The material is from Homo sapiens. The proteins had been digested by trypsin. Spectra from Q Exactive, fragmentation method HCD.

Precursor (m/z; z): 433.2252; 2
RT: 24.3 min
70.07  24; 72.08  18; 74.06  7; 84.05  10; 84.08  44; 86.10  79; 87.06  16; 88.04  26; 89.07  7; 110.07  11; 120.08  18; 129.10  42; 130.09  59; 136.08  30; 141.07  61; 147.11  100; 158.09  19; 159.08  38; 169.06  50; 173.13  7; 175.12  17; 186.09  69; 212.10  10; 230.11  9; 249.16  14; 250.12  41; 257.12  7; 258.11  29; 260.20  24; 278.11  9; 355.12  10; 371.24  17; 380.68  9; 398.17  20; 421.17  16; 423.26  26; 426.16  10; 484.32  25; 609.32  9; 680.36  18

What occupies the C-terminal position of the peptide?
Lysine [K].

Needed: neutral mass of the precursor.
A neutral mass of 864.436 Da follows from (m/z − 1.00728) × 2.

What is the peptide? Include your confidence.
ANAE[Carbamidomethyl]YIK (0.90)

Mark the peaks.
{"imm K-NH3": 84.08, "imm L/I": 86.10, "imm N": 87.06, "y1-H2O": 129.10, "y1-NH3": 130.09, "imm Y": 136.08, "y1": 147.11, "a2": 158.09, "b2-NH3": 169.06, "b2": 186.09, "internal-AE[Carbamidomethyl]-CO": 230.11, "b3": 257.12, "internal-AE[Carbamidomethyl]": 258.11, "y2": 260.20, "internal-AE[Carbamidomethyl]Y": 421.17, "y3": 423.26, "b4-NH3": 426.16, "y4": 609.32, "y5": 680.36}